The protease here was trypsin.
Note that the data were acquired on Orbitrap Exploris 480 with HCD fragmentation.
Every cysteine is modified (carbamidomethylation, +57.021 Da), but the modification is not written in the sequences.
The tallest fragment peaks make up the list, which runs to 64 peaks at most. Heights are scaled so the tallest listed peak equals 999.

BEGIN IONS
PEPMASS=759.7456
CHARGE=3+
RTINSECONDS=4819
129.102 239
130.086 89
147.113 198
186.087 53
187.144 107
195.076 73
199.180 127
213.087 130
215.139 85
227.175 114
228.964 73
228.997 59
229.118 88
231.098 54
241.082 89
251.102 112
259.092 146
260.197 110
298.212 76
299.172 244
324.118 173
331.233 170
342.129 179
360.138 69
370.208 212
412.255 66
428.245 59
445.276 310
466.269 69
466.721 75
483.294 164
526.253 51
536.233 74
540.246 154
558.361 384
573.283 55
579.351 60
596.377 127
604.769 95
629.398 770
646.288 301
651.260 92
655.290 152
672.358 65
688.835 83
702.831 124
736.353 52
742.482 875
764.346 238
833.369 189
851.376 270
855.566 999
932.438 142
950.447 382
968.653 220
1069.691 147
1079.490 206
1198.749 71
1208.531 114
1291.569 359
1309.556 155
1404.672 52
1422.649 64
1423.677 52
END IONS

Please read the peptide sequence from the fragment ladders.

The neutral mass is 2276.215 Da for the 3+ precursor at m/z 759.7456.

y series, C-terminal end first, starting from the mass of water plus a proton (19.018):
y1 147.113: +128.095 = K
y2 260.197: +113.084 = L/I
y3 331.233: +71.036 = A
y4 445.276: +114.043 = N
y5 558.361: +113.085 = L/I
y6 629.398: +71.037 = A
y7 742.482: +113.084 = L/I
y8 855.566: +113.084 = L/I
y9 968.653: +113.087 = L/I
y10 1069.691: +101.038 = T
y11 1198.749: +129.058 = E
Subtracting the last y ion from MH+: 1078.47 = residues not identified by this step

b series, read from the N-terminus, beginning at a proton (1.007):
b(n) 536.233: +535.226 = residues not identified by this step
b(n) 651.260: +115.027 = D
b(n) 764.346: +113.086 = L/I
b(n) 851.376: +87.030 = S
b(n) 950.447: +99.071 = V
b(n) 1079.490: +129.043 = E
b(n) 1208.531: +129.041 = E
b(n) 1422.649: +214.118 = possibly L/I + T

Combined: {535.226}DLSVEETLLLALNALK. These steps give only the mass of each gap. Each L may be isoleucine.

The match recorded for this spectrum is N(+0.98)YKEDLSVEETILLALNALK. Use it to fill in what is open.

N(+0.98)YKE accounts for the 535.226 gap (calc. 535.228).
Total: 2276.215 Da calculated, 2276.215 Da from the precursor.

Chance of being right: 0.98
Assignments: 855.566 is y8, 742.482 is y7, 629.398 is y6, 558.361 is y5, 950.447 is b8, 1291.569 is b11-18, 445.276 is y4, 646.288 is b11-18^2+, 851.376 is b7, 299.172 is int(ALN), 129.102 is y1-18, 764.346 is b6, 968.653 is y9, 370.208 is int(ALNA), 1079.490 is b9, 147.113 is y1, 833.369 is b7-18, 342.129 is int(EET-18), 331.233 is y3, 540.246 is b9^2+, 655.290 is b11^2+, 1069.691 is y10, 259.092 is int(EE), 932.438 is b8-18, 213.087 is int(ET-18), 199.180 is int(IL-28), 702.831 is b12-18^2+, 227.175 is int(IL), 1208.531 is b10, 251.102 is a2, 260.197 is y2, 187.144 is int(TI-28), 604.769 is b10^2+, 651.260 is b5, 130.086 is y1-17, 241.082 is int(EE-18), 229.118 is int(DL), 215.139 is int(TI), 298.212 is int(LLA), 466.721 is b8-18^2+, 536.233 is b4, 1198.749 is y11, 360.138 is int(EET), 412.255 is int(LALN), 1422.649 is b12, 428.245 is y4-17, 231.098 is int(ET), 186.087 is int(NA), 736.353 is a6